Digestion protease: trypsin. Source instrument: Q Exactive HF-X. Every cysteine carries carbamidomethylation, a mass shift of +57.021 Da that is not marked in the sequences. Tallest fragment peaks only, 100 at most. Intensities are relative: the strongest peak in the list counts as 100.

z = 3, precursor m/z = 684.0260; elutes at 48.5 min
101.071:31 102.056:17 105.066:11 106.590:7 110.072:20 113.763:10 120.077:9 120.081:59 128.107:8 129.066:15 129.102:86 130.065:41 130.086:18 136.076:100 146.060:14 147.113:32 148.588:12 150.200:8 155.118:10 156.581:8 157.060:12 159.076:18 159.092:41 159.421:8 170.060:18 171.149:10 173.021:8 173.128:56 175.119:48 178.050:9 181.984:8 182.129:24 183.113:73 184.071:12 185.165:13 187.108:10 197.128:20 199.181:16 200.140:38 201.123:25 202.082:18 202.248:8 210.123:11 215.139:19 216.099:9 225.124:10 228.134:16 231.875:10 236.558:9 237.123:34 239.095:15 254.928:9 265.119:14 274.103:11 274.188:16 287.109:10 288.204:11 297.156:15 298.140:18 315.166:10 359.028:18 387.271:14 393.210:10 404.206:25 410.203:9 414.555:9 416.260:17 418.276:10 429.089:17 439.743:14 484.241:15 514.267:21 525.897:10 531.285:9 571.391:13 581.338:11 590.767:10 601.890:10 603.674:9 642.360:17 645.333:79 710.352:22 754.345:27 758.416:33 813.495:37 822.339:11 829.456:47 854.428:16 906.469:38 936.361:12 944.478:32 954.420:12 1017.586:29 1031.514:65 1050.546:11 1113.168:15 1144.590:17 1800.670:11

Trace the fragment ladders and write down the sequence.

The neutral mass is 2049.056 Da for the 3+ precursor at m/z 684.0260.

y ions read from the C-terminal end; the starting point is water plus a proton (19.018):
y1 175.119: +156.101 = R
y2 288.204: +113.085 = L/I
y3 416.260: +128.056 = Q
y4 531.285: +115.025 = D
y5 645.333: +114.048 = N
y6 758.416: +113.083 = L/I
y7 829.456: +71.040 = A
y8 944.478: +115.022 = D
y9 1031.514: +87.036 = S
y10 1144.590: +113.076 = L/I
From the end of the y ladder to the whole peptide (MH+): 905.47 = an unassigned stretch

In the b series, reading runs from the N-terminus and begins at a proton (1.007):
b2 265.119: +264.112 = a gap that could be T + Y
b3 393.210: +128.091 = K
b(n) 710.352: +317.142 = an unassigned stretch
b(n) 906.469: +196.117 = a gap that could be P + V

Reading, N- to C-terminus: [264.112]K[317.142][196.117]LSDALNDQLR (unresolved stretches are given as masses). Leu and Ile weigh the same, so both are written L.

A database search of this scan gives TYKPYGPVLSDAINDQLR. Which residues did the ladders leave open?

264.112 = TY (calculated 264.111)
317.142 = PYG (calculated 317.138)
196.117 = PV (calculated 196.121)
Its calculated mass is 2049.053 Da, and the precursor gives 2049.056.

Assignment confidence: 0.99
Assignments: 101.07 [imm. Q], 136.08 [imm. Y], 175.12 [y1], 237.12 [a2], 265.12 [b2], 274.10 [int(SDA)], 288.20 [y2], 393.21 [b3], 404.21 [b7^2+], 416.26 [y3], 514.27 [y4-NH3], 531.29 [y4], 645.33 [y5], 710.35 [b6], 758.42 [y6], 829.46 [y7], 906.47 [b8], 944.48 [y8], 1031.51 [y9], 1144.59 [y10]